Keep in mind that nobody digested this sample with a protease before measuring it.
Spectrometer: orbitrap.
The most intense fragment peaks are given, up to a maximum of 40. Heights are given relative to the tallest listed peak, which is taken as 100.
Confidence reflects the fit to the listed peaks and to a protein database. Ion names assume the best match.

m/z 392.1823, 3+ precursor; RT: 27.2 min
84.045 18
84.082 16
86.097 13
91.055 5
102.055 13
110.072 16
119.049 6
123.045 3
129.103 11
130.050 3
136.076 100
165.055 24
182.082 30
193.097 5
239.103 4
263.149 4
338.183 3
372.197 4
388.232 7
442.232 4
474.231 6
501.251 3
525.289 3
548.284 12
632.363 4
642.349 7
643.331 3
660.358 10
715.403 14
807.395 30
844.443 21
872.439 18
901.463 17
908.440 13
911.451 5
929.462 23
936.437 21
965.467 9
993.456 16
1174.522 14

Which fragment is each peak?
182.082	y1
239.103	y2
660.358	b5
807.395	b6
936.437	b7
993.456	b8
642.349	b5-H2O
643.331	b5-NH3
872.439	b7-CH4SO
929.462	b8-CH4SO
632.363	a5
908.440	a7
965.467	a8
84.045	imm. E-H2O
102.055	imm. E
136.076	imm. Y

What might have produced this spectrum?
RYRPSM(ox)EGY
Chance of being right: 98%
Alternative assignments: n/a

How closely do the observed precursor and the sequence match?
Error in ppm: +1.2 (calculated m/z 392.1818).